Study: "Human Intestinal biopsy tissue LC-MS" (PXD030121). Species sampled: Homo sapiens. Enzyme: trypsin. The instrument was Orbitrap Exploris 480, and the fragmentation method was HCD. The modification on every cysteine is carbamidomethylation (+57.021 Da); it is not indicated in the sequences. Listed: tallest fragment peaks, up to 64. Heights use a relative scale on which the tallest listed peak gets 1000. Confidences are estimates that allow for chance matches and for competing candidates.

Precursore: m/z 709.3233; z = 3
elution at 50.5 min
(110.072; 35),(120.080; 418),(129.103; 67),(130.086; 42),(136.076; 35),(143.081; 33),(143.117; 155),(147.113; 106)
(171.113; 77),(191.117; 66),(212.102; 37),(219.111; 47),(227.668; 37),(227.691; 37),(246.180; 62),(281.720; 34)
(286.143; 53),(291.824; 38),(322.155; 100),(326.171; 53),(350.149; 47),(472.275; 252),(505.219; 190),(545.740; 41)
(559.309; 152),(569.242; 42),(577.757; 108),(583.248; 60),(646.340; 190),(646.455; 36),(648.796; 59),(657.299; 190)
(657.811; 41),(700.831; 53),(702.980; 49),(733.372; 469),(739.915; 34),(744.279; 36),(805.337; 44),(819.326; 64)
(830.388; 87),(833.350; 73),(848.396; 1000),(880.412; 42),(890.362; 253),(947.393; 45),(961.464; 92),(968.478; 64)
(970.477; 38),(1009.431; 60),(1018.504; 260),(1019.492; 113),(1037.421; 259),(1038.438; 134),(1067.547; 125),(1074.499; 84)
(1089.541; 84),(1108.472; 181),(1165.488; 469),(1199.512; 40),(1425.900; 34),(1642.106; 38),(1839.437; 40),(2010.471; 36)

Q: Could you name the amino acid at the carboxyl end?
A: K, that is, lysine.

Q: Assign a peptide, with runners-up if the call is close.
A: FAMMHGGTGFAGIDSSSPEVK, probability 0.99

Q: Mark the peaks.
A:
848.396	y8
1165.488	b12
733.372	y7
120.080	Imm-F
1018.504	y10
1037.421	b10
890.362	b9
472.275	y4
646.340	y6
1108.472	b11
143.117	internal GI-CO
559.309	y5
147.113	y1
322.155	a3
830.388	y8-H2O
1089.541	y11
171.113	internal GI
833.350	b8
129.103	y1-H2O
191.117	a2
246.180	y2
583.248	b12++
1009.431	a10
326.171	internal PEV
219.111	b2
350.149	b3
130.086	y1-NH3
110.072	Imm-H

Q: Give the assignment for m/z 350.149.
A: Peak m/z 350.149 -> b3: the first 3 residues (FAM), charge 1+.

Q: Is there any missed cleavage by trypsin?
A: Missed sites: 0.

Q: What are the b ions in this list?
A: b2, b3, b8, b9, b10, b11 and b12.

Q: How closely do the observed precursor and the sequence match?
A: The error is -6.0 ppm, given a calculated m/z of 709.3276.